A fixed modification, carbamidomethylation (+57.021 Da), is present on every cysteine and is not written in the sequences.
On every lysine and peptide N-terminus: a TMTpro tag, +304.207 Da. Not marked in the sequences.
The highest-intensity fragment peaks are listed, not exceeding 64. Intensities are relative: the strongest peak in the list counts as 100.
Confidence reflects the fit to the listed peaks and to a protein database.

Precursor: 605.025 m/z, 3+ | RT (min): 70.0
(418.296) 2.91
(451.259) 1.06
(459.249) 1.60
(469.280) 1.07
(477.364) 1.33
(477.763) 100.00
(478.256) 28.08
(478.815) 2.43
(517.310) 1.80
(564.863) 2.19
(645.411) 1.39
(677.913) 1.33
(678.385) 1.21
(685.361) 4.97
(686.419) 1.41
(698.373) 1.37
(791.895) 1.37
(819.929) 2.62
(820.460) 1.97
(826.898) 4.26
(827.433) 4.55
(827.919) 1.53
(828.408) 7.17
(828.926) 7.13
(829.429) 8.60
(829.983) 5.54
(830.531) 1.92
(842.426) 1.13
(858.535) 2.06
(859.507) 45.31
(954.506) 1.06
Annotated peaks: 459.25 -> y4 | 685.36 -> y6 | 954.51 -> y8 | 477.76 -> y8 2+ | 698.37 -> y12 2+ | 418.30 -> b1 | 645.41 -> b3 | 859.51 -> b5 | 564.86 -> b7 2+ | 677.91 -> b9 2+ | 469.28 -> y8-NH3 2+
Sequence: IVQVDIRPENLGR
Estimated confidence: high
Modifications: only the fixed ones; Matched intensity: 65%; Neutral mass: 1812.053 Da; Residues whose order the peaks leave open: V2-Q3, V4-D5, I6-R7, P8-E9, N10-R13

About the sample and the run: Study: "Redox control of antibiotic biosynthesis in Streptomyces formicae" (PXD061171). The sample originates from Streptomyces formicae. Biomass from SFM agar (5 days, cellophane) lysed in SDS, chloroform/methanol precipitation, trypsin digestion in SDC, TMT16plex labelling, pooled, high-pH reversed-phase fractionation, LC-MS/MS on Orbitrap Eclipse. The sample: material: whole-cell biomass; medium: SFM agar; time: 5 days growth. Digestion: trypsin. The spectra come from Orbitrap Eclipse, and fragmentation was by CID.